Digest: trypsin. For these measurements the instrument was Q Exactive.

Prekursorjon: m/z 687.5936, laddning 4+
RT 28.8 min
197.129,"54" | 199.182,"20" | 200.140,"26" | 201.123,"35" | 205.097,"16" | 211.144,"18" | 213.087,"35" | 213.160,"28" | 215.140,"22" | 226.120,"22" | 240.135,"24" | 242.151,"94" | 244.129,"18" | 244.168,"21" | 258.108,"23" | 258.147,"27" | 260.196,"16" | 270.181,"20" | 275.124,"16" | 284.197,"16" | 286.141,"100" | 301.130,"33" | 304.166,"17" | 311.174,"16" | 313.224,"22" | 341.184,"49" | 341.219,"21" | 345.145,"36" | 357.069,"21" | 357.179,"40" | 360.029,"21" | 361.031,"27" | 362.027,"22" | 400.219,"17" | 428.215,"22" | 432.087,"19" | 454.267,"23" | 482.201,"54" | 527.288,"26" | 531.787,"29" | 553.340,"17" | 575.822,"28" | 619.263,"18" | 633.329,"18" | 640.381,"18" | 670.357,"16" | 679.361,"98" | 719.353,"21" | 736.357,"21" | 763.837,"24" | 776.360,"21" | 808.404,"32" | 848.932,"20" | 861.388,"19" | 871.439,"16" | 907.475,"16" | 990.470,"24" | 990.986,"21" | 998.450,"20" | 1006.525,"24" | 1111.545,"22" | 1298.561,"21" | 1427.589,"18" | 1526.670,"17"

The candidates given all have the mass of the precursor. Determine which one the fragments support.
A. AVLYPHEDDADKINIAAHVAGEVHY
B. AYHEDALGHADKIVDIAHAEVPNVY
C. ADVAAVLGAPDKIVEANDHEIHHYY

Choice C (ADVAAVLGAPDKIVEANDHEIHHYY).

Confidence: 0.99
Interpreted peaks: 286.141 (b3), 242.151 (internal VAA), 482.201 (y3), 341.184 (internal PDK), 357.179 (b4), 345.145 (y2), 258.147 (a3), 527.288 (b6), 763.837 (y12 2+), 990.470 (y16 2+), 454.267 (internal PDKI), 428.215 (b5), 226.120 (internal GAP), 341.219 (internal VAAV), 1298.561 (y10), 270.181 (internal VLG), 998.450 (y7), 861.388 (y6), 619.263 (y4), 1427.589 (y11), 400.219 (a5), 1526.670 (y12), 284.197 (internal AVL)